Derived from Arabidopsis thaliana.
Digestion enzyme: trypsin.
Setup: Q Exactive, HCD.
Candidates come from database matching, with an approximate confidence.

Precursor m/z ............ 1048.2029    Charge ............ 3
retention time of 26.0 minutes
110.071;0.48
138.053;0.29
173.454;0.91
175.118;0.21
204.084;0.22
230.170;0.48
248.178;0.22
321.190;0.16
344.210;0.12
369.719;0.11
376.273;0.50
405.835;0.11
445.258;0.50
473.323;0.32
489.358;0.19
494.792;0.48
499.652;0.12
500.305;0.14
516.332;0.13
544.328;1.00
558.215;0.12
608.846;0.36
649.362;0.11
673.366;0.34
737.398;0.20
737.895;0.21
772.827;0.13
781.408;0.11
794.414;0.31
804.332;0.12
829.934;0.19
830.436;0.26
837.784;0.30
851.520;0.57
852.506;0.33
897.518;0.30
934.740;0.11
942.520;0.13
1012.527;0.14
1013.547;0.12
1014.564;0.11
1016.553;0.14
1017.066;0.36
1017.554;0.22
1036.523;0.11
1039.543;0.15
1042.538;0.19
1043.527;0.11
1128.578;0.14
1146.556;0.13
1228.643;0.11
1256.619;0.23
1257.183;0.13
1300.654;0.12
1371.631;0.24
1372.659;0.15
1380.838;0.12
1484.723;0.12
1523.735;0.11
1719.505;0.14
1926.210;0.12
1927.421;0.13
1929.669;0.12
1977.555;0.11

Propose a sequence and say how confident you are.
[TMT6plex]-NTVPPIHIDQENAIDEDDSSYALK[TMT6plex] [secure]

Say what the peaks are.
{"b3": 544.328, "b6": 851.520, "y1": 376.273, "b2": 445.258, "intact tag": 230.170, "immonium H": 110.071, "b7(2+)": 494.792, "b9(2+)": 608.846, "internal PPIHID": 673.366, "b12(2+)": 794.414, "y6": 897.518, "b13(2+) M+1": 830.436, "y10": 1371.631, "y9": 1256.619, "b11(2+) M+1": 737.895, "b11(2+)": 737.398, "b13(2+)": 829.934, "prec-NH3(3+)": 1042.538, "y2": 489.358, "y7": 1012.527, "a3": 516.332, "y18(2+)": 1146.556, "y11": 1484.723, "b1": 344.210}

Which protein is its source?
Ran-binding protein M homolog (RANBPM, F4HYD7), residues 274 to 297 (other genes whose proteins hold it: 1).

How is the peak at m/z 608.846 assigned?
m/z 608.846 is due to b9(2+), that is, the first 9 residues (NTVPPIHID), charge 2+.